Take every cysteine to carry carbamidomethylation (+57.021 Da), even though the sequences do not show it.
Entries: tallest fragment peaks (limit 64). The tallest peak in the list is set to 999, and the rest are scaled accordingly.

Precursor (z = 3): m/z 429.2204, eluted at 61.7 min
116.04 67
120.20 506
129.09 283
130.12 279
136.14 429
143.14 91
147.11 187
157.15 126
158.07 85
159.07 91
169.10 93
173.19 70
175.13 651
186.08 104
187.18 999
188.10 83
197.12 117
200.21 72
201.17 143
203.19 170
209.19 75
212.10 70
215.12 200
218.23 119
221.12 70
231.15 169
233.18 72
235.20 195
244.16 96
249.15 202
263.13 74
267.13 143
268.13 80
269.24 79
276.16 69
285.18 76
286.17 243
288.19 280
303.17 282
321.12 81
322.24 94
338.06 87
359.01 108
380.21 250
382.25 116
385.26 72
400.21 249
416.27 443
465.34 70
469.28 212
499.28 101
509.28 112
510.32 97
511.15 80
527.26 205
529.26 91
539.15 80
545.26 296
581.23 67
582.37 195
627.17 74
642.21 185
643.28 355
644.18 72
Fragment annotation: {"175.13": "y1+ +R", "303.17": "y2+ +Q", "416.27": "y3+ +I", "545.26": "y4+ +E", "527.26": "b4+", "642.21": "b5+ +D", "157.15": "y1-H2O+", "285.18": "y2-H2O+", "286.17": "y2-NH3+", "509.28": "b4-H2O+", "215.12": "a2+", "499.28": "a4+", "380.21": "b3+ or y6++", "120.20": "imm(F)"}
Top hit: LEHFDVEIQR
Probability correct: 99%
Mods: none
Formula: C57H88N16O18
Matched intensity: 33%
Protein: IPT/TIG domain-containing protein (AB1Y20_017818, A0AB34JN64)
Position in protein: 3071-3080
Observed mass: 1284.639 Da
Residues the ladder does not order: L1-F4

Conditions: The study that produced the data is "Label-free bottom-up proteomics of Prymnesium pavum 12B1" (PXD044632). Biological source: Prymnesium parvum. Experimental condition: strain: 12B1; material: lyophilized cell pellet; extract: tryptic peptides (urea/SDS lysate). Proteolytic enzyme: trypsin. MS/MS on Orbitrap Fusion, fragmentation by HCD. The fragment scans are low resolution (about ±0.5 m/z).